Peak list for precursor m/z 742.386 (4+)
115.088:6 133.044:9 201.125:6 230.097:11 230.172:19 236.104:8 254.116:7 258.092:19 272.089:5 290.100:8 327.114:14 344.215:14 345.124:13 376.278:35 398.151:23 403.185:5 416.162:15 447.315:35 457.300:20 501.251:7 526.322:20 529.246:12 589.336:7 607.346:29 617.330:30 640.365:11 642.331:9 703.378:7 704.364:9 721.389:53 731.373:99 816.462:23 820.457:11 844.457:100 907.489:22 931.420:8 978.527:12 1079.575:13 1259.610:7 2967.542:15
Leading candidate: (tmt)-NLC(cam)NIPC(cam)SALLSSDITASVNC(cam)AK(tmt)
Assignment confidence: 99%
Modified residues: a TMT 6/10/11-plex tag on the N-terminus, carbamidomethylation on C3, carbamidomethylation on C7, carbamidomethylation on C21 and a TMT 6/10/11-plex tag on K23 | Chemical formula: C118[13C]8H214N32[15N]2O41S3 | Calculated monoisotopic mass: 2965.5077 Da | Explained intensity: 87% | Bond coverage: 14 of 22 | Source protein: Lysozyme C (LYZ, P00698) | Position in protein: 92-114 | Taxon: Gallus gallus | Residues the ladder does not order: P6-A9, L10-I15
Annotated peaks:
376.278: y1 +K(tmt)
447.315: y2 +A
607.346: y3 +C(cam)
721.389: y4 +N
820.457: y5 +V
907.489: y6 +S
978.527: y7 +A
1079.575: y8 +T
344.215: b1 +(tmt)-N
457.300: b2 +L
617.330: b3 +C(cam)
731.373: b4 +N
844.457: b5 +I
1259.610: b9
703.378: y4-H2O
704.364: y4-NH3
589.336: a3
816.462: a5
201.125: int(LS)
230.097: int(PC(cam)-CO)
258.092: int(PC(cam))
272.089: int(SSD-H2O)
290.100: int(SSD)
327.114: int(PC(cam)S-H2O)
345.124: int(PC(cam)S)
403.185: int(LSSD)
416.162: int(PC(cam)SA)
501.251: int(LC(cam)NI)
529.246: int(PC(cam)SAL)
642.331: int(PC(cam)SALL)
133.044: C(cam) immonium
230.172: intact tag

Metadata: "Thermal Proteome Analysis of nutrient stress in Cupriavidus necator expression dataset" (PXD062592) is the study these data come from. This sample is of Cupriavidus necator H16 origin. The sample: strain: H16; material: cells. Cleavage enzyme: trypsin. Spectrometer: Q Exactive. Multiply charged fragments may be listed at their singly charged m/z, since the data were charge-deconvoluted.